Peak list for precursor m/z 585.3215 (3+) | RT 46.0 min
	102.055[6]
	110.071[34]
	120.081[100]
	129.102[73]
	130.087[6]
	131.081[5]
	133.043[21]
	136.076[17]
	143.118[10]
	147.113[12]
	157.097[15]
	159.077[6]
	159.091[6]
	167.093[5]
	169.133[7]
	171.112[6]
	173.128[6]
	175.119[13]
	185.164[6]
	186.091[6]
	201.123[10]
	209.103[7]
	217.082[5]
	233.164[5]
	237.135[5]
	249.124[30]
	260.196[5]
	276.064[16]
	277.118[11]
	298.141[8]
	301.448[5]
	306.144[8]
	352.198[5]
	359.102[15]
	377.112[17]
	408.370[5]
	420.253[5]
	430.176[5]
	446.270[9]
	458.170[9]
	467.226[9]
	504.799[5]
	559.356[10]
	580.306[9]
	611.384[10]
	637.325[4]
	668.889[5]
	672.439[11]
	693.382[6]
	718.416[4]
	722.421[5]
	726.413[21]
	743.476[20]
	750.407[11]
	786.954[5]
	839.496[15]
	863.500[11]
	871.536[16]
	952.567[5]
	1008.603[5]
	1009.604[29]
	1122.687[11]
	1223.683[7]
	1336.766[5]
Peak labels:
ion	m/z
y1 +K	147.113
y2 +I	260.196
y5 +THL	611.384
y6 +D	726.413
y7 +L	839.496
y7++	420.253
y9 +GL	1009.604
y10 +L	1122.687
b2 +GV	157.097
y1-NH3	130.087
a2	129.102
int THL	352.198
int C[+57.0215]DT-H2O	359.102
int C[+57.0215]DT	377.112
int LDTH	467.226
imm(H)	110.071
imm(C(cam))	133.043
Possible peptides:
1. GVC[+57.0215]DTVLGLLDTHLIK, probability 99%
Modifications: carbamidomethylation on C3 | Elemental formula: C77H132N20O24S | Monoisotopic mass: 1752.9444 Da | Error: -1.0 ppm | Share of listed intensity explained: 39% | Bonds covered: 8 of 15 | Measured neutral mass: 1752.943 Da

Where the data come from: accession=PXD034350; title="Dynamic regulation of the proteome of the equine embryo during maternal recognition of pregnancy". The sample was taken from Equus caballus. Experimental condition: material: embryo (conceptus). Proteins were subjected to digestion with trypsin. The peptide ions were fragmented by HCD; the mass spectrometer was Q Exactive HF.